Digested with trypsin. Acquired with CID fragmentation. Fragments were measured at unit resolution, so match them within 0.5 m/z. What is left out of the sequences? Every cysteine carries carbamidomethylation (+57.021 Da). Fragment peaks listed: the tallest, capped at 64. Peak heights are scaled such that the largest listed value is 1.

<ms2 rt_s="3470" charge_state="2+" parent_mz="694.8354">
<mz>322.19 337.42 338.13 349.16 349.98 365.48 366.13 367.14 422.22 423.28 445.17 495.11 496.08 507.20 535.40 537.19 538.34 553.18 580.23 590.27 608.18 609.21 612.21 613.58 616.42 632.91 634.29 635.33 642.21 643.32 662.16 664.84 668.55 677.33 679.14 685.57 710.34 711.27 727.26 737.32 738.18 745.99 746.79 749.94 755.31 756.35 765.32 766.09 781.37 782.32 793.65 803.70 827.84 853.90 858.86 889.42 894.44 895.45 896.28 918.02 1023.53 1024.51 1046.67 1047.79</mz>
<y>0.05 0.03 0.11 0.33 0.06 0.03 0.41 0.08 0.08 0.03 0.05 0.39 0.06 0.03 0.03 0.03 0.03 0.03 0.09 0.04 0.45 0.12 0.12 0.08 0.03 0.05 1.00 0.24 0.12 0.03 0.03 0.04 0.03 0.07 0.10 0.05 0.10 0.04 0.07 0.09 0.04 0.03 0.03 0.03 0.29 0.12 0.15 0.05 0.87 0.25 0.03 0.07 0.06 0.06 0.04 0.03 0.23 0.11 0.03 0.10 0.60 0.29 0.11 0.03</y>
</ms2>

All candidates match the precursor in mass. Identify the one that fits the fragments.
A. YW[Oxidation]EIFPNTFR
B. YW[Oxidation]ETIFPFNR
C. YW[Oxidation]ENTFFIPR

(A)
b and y ion matches: 12 for A, 6 for B and 8 for C.

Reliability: fairly confident
Ions assigned: 322.19: y2 | 537.19: y4 | 634.29: y5 | 781.37: y6 | 894.44: y7 | 1023.53: y8 | 366.13: b2 | 495.11: b3 | 608.18: b4 | 755.31: b5 | 590.27: b4-H2O | 737.32: b5-H2O | 338.13: a2 | 580.23: a4 | 367.14: b2 isotope | 496.08: b3 isotope | 609.21: b4 isotope | 635.33: y5 isotope | 738.18: b5-H2O isotope | 756.35: b5 isotope | 782.32: y6 isotope | 895.45: y7 isotope | 1024.51: y8 isotope